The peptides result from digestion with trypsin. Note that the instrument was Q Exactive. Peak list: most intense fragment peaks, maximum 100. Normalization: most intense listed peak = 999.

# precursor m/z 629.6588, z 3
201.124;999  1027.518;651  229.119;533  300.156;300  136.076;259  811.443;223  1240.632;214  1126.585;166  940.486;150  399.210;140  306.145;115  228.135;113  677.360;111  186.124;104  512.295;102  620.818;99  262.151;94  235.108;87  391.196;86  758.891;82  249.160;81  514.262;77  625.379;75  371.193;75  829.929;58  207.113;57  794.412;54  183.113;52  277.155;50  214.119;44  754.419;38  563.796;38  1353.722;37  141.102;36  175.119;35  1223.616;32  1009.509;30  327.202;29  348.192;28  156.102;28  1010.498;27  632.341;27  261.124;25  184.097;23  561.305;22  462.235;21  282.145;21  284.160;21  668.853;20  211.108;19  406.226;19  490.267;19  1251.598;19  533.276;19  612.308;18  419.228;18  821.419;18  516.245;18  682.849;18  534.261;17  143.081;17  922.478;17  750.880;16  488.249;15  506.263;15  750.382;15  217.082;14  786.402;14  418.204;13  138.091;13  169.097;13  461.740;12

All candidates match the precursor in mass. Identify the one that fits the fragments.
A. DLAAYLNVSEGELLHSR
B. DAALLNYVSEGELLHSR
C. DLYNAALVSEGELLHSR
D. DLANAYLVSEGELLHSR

(A)
Matches among the b and y ions: 24 for A, 15 for B, 15 for C and 17 for D.

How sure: near certain, 99%
Marked peaks: imm. Y at 136.076 | internal-AA at 143.081 | y1 at 175.119 | internal-NV-28 at 186.124 | a2 at 201.124 | internal-AY-28 at 207.113 | b2-18 at 211.108 | internal-NV at 214.119 | internal-SE at 217.082 | internal-LN at 228.135 | b2 at 229.119 | internal-AY at 235.108 | internal-YL-28 at 249.160 | y2 at 262.151 | internal-YL at 277.155 | b3-18 at 282.145 | b3 at 300.156 | internal-AAY at 306.145 | internal-LNV at 327.202 | internal-AYL at 348.192 | b4 at 371.193 | internal-YLN at 391.196 | y3 at 399.210 | y7^2 at 406.226 | internal-LAAY at 419.228 | y8-18^2 at 461.740 | y8-17^2 at 462.235 | internal-YLNV at 490.267 | a5 at 506.263 | y4 at 512.295 | y9^2 at 514.262 | b5-18 at 516.245 | b5 at 534.261 | y10^2 at 563.796 | y11-17^2 at 612.308 | y11^2 at 620.818 | y5 at 625.379 | y12-17^2 at 668.853 | y12^2 at 677.360 | y13-17^2 at 750.382 | y13-17^2 13C at 750.880 | y6 at 754.419 | y13^2 at 758.891 | y14^2 at 794.412 | y7 at 811.443 | y15-17^2 at 821.419 | y15^2 at 829.929 | y8-18 at 922.478 | y8 at 940.486 | y9-18 at 1009.509 | y9-17 at 1010.498 | y9 at 1027.518 | y10 at 1126.585 | y11 at 1240.632 | y12 at 1353.722